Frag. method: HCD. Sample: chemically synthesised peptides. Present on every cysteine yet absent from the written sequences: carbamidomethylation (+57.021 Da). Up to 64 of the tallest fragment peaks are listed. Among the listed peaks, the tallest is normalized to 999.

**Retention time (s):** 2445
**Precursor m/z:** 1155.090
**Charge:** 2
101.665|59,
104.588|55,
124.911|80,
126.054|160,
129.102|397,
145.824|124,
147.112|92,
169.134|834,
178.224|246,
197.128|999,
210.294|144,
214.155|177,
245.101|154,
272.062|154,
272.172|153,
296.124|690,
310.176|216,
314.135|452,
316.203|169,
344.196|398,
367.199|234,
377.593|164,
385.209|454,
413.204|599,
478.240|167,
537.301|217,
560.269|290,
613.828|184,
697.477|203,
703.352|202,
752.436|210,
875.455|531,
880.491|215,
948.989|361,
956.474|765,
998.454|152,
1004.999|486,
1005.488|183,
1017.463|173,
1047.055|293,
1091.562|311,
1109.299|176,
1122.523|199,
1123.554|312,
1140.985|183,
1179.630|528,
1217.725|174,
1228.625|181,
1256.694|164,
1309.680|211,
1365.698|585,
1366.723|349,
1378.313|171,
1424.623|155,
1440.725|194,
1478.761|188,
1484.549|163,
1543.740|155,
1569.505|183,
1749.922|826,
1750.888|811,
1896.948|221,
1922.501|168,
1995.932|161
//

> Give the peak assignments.
147.11 y1
310.18 y2
537.30 y4
752.44 y6
880.49 y7
1179.63 y10
1365.70 y12
1478.76 y13
1749.92 y16
875.46 y16^2
1896.95 y17
948.99 y17^2
1047.06 y19^2
314.14 b3
413.20 b4
560.27 b5
129.10 y1-H2O
296.12 b3-H2O
385.21 a4
344.20 internal-PVF

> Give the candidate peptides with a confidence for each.
DTPVFPSSLGEGEIQSKNLYK
Est. probability: 0.99

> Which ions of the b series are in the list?
b3, b4 and b5.